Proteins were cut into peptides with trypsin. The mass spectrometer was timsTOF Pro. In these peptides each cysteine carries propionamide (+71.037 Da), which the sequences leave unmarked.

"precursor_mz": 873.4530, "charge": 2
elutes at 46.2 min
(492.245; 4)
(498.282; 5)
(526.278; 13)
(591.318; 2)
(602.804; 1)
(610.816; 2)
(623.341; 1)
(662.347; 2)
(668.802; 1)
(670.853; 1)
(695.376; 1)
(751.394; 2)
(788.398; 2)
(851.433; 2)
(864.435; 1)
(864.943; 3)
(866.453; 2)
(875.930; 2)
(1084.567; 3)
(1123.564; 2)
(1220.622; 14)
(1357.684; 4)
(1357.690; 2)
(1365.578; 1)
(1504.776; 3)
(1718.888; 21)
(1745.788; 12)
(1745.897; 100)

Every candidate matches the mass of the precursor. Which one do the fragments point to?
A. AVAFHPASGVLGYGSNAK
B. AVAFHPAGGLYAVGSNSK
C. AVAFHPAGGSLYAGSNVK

Choose B, AVAFHPAGGLYAVGSNSK.

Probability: 0.99
Interpreted peaks: 1745.90 [precursor] | 1220.62 [y13] | 526.28 [b5] | 498.28 [a5] | 1357.68 [y14] | 492.25 [y5] | 1084.57 [b11] | 864.94 [precursor-NH3^2] | 1504.78 [y15] | 591.32 [y6] | 1123.56 [y12] | 610.82 [y13^2] | 788.40 [y16^2] | 751.39 [b8] | 662.35 [y7] | 623.34 [b6] | 864.44 [precursor-H2O^2]